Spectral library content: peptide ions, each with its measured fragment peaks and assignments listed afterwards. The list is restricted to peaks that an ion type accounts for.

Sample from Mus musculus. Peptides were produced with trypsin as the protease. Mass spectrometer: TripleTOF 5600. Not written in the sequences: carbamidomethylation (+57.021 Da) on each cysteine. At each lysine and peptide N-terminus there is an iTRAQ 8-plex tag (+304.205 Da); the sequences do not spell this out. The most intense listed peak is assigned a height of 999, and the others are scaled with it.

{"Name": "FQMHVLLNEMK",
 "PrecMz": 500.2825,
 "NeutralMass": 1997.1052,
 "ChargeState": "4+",
 "peak_list": [[104.053, 438, "imm(M)"], [110.073, 999, "imm(H)"], [451.318, 926, "y1"], [452.273, 318, "b1"], [580.339, 518, "b2"], [582.359, 199, "y2"], [683.379, 279, "a3"], [711.378, 919, "b3"], [848.438, 568, "b4"], [947.504, 80, "b5"], [1287.704, 200, "b8"]]}
ID confidence: near certain, 99%